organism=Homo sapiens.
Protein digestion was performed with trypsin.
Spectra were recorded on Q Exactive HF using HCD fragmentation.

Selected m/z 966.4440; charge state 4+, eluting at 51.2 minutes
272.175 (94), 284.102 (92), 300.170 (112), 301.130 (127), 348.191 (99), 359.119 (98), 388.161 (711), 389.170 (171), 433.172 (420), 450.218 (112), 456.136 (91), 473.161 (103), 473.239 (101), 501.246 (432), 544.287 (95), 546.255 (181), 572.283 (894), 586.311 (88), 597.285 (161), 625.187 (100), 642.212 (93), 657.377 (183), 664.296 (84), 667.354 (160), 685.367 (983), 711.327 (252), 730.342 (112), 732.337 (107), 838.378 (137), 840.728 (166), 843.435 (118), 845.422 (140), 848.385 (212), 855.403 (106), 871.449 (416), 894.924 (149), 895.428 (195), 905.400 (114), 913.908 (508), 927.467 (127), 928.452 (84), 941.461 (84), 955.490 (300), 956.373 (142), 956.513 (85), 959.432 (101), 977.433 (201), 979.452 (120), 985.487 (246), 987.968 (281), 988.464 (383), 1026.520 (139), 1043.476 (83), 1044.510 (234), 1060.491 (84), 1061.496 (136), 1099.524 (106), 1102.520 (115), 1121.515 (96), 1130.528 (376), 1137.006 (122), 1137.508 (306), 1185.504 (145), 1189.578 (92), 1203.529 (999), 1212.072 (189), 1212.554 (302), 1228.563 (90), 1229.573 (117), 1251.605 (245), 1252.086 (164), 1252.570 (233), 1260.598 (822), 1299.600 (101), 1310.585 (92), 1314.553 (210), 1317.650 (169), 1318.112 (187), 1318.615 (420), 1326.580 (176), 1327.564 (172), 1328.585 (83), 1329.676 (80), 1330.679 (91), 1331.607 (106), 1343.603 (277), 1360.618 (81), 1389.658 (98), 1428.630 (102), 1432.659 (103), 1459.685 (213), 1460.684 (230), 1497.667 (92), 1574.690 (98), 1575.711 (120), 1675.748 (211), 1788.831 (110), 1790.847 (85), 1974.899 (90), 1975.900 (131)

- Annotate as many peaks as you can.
  272.175 (internal-LW-CO); 300.170 (internal-LW); 301.130 (internal-HY); 348.191 (internal-YLA); 359.119 (internal-NED); 388.161 (b3); 433.172 (internal-DPYG); 450.218 (y4); 473.161 (internal-NNED); 501.246 (b4); 544.287 (a5); 546.255 (internal-PYGDI); 572.283 (b5); 597.285 (y5); 667.354 (b6-H2O); 685.367 (b6); 711.327 (y6); 730.342 (y12++); 732.337 (internal-PYGDIW); 838.378 (y14++); 840.728 (y21+++); 848.385 (y7); 871.449 (b7); 894.924 (y15++); 895.428 (y15++ isotope); 959.432 (y8-H2O); 977.433 (y8); 979.452 (y16-NH3++); 985.487 (b8); 987.968 (y16++); 988.464 (y16++ isotope); 1044.510 (y17++); 1099.524 (b9); 1121.515 (y28+++); 1130.528 (y19++); 1185.504 (y10-H2O); 1203.529 (y10); 1212.072 (y20++); 1228.563 (b10); 1229.573 (b10 isotope); 1251.605 (y21-H2O++); 1252.086 (y21-NH3++); 1260.598 (y21++); 1314.553 (y11-NH3); 1318.112 (y22++); 1318.615 (y22++ isotope); 1326.580 (b11-NH3); 1331.607 (y11); 1343.603 (b11); 1459.685 (y12); 1460.684 (y12 isotope); 1574.690 (y13); 1675.748 (y14); 1788.831 (y15); 1974.899 (y16); 1975.900 (y16 isotope)

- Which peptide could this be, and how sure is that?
  SHYLALWNNEDPYGDIWLTDKQPEEHNFSDTK
Match confidence: 0.99